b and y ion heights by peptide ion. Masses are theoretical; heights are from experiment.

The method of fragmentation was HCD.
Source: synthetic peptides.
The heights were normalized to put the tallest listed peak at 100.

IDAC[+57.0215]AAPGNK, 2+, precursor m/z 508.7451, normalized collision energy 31
147.1128 : 46 "y1+"
229.1183 : 80 "b2+"
261.1557 : 7 "y2+"
300.1554 : 14 "b3+"
318.1772 : 9 "y3+"
394.6896 : 17 "y8++"
415.2299 : 100 "y4+"
486.2671 : 31 "y5+"
557.3042 : 59 "y6+"
717.3348 : 44 "y7+"
788.3719 : 62 "y8+"
903.3989 : 63 "y9+"

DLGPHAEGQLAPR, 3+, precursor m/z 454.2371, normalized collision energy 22
136.5895 : 1 "y2++"
172.1080 : 1 "y3++"
175.1190 : 2 "y1+"
228.6501 : 4 "y4++"
229.1183 : 16 "b2+"
272.1717 : 15 "y2+"
286.1397 : 2 "b3+"
292.6794 : 1 "y5++"
321.1901 : 1 "y6++"
343.2088 : 27 "y3+"
360.6692 : 1 "b7++"
389.1799 : 1 "b8++"
421.2299 : 1 "y8++"
453.2092 : 8 "b9++"
456.2929 : 30 "y4+"
489.7594 : 13 "y9++"
509.7513 : 3 "b10++"
520.2514 : 1 "b5+"
538.2858 : 8 "y10++"
545.2698 : 1 "b11++"
566.7965 : 100 "y11++"
584.3515 : 1 "y5+"
591.2885 : 1 "b6+"
623.3386 : 1 "y12++"
641.3729 : 2 "y6+"
720.3311 : 3 "b7+"
770.4155 : 2 "y7+"
777.3526 : 4 "b8+"
841.4526 : 2 "y8+"
905.4112 : 14 "b9+"
978.5115 : 1 "y9+"
1018.4952 : 1 "b10+"

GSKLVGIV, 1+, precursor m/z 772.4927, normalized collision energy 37
118.0863 : 1 "y1+"
145.0608 : 4 "b2+"
231.1703 : 3 "y2+"
273.1557 : 36 "b3+"
288.1918 : 2 "y3+"
386.2398 : 100 "b4+"
485.3082 : 22 "b5+"
542.3297 : 13 "b6+"
628.4392 : 2 "y6+"
655.4138 : 4 "b7+"

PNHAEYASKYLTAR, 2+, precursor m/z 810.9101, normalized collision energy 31
175.1190 : 16 "y1+"
212.1030 : 9 "b2+"
246.1561 : 6 "y2+"
347.2037 : 9 "y3+"
349.1619 : 44 "b3+"
420.1990 : 26 "b4+"
460.2878 : 9 "y4+"
549.2416 : 26 "b5+"
623.3511 : 18 "y5+"
636.8328 : 6 "y11++"
688.3357 : 2 "b12++"
705.3622 : 100 "y12++"
712.3049 : 15 "b6+"
723.8542 : 2 "b13++"
751.4461 : 8 "y6+"
762.3837 : 35 "y13++"
783.3420 : 11 "b7+"
838.4781 : 35 "y7+"
870.3741 : 5 "b8+"
909.5153 : 47 "y8+"
998.4690 : 3 "b9+"
1072.5786 : 57 "y9+"
1201.6212 : 77 "y10+"
1272.6583 : 69 "y11+"
1409.7172 : 14 "y12+"
1523.7601 : 1 "y13+"

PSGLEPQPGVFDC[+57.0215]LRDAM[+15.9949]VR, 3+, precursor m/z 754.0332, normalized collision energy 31
175.1190 : 4 "y1+"
185.0921 : 8 "b2+"
242.1135 : 18 "b3+"
355.1976 : 16 "b4+"
484.2402 : 29 "b5+"
492.2599 : 6 "y4+"
518.7549 : 5 "y8++"
576.2684 : 1 "y9++"
649.8026 : 3 "y10++"
709.3515 : 3 "b7+"
727.8476 : 2 "y12++"
776.3740 : 30 "y13++"
840.4033 : 3 "y14++"
888.9296 : 100 "y15++"
953.4509 : 15 "y16++"
1009.9930 : 2 "y17++"
1036.5027 : 2 "y8+"
1038.5037 : 8 "y18++"
1082.0197 : 10 "y19++"

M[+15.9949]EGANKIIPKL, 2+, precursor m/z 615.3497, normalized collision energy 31
132.1019 : 4 "y1+"
260.1969 : 25 "y2+"
277.0853 : 12 "b2+"
334.1067 : 7 "b3+"
357.2496 : 100 "y3+"
405.1439 : 9 "b4+"
470.3337 : 10 "y4+"
647.2817 : 7 "b6+"
760.3658 : 29 "b7+"
873.4499 : 69 "b8+"
953.6143 : 14 "y9+"